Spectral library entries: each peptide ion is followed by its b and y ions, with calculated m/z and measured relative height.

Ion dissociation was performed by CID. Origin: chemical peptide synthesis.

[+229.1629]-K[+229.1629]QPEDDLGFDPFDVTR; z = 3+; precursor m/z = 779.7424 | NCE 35
358.247(3.0) "b2^2"
375.235(6.0) "y3"
471.295(6.0) "b4^2"
528.808(23.0) "b5^2"
586.322(50.0) "b6^2"
587.428(4.0) "b1"
642.864(9.0) "b7^2"
671.374(9.0) "b8^2"
715.487(3.0) "b2"
734.383(69.0) "y6"
744.909(4.0) "b9^2"
802.422(100.0) "b10^2"
849.410(2.0) "y7"
981.996(14.0) "b13^2"
996.479(2.0) "y8"
1031.530(2.0) "b14^2"
1053.500(5.0) "y9"
1056.609(1.0) "b5"
1082.054(2.0) "b15^2"
1166.584(8.0) "y10"
1171.636(1.0) "b6"
1281.611(5.0) "y11"

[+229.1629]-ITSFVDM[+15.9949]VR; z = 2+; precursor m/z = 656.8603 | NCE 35
274.187(3.0) "y2"
343.254(27.0) "b1"
421.223(40.0) "y3"
435.213(1.0) "y7^2"
444.302(10.0) "b2"
485.737(1.0) "y8^2"
531.334(7.0) "b3"
536.250(5.0) "y4"
635.318(9.0) "y5"
678.402(14.0) "b4"
777.471(18.0) "b5"
782.387(5.0) "y6"
869.419(8.0) "y7"
892.498(100.0) "b6"
970.466(29.0) "y8"
1039.533(7.0) "b7"
1138.602(8.0) "b8"

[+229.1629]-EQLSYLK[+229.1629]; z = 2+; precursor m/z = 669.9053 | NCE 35
359.213(45.0) "b1"
376.276(56.0) "y1"
487.271(73.0) "b2"
489.360(42.0) "y2"
600.355(44.0) "b3"
652.423(29.0) "y3"
687.387(39.0) "b4"
739.455(100.0) "y4"
850.451(37.0) "b5"
852.539(52.0) "y5"
963.535(60.0) "b6"
980.598(47.0) "y6"